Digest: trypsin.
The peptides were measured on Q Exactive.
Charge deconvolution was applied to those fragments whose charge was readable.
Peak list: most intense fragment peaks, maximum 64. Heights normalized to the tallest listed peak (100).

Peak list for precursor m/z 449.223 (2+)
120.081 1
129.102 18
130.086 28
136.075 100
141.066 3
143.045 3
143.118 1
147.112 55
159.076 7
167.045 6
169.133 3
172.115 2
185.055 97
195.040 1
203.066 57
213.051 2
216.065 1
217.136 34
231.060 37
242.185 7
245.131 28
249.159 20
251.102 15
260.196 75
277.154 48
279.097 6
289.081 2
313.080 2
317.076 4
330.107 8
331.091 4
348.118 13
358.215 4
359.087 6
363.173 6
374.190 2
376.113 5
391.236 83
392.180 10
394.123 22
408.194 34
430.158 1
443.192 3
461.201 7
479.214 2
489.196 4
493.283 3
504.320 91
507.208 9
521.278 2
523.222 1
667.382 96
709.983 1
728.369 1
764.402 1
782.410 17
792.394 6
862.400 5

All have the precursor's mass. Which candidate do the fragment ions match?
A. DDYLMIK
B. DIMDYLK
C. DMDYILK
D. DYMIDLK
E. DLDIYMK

A. Count the b and y ions that match: 9 for A, 3 for B, 3 for C, 5 for D and 2 for E.

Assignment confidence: 0.99
Assignments:
136.08 imm Y
667.38 y5
504.32 y4
391.24 y3
260.20 y2
203.07 a2
147.11 y1
277.15 internal-YL
231.06 b2
408.19 internal-YLM
217.14 internal-LM-CO
130.09 y1-NH3
245.13 internal-LM
394.12 b3
249.16 internal-YL-CO
129.10 y1-H2O
782.41 y6
251.10 internal-DY-CO
392.18 internal-DYL
507.21 b4
242.19 y2-H2O
279.10 internal-DY
376.11 b3-H2O
358.22 internal-LMI
489.20 b4-H2O
521.28 internal-YLMI
479.21 a4
213.05 b2-H2O
523.22 internal-DYLM
764.40 y6-H2O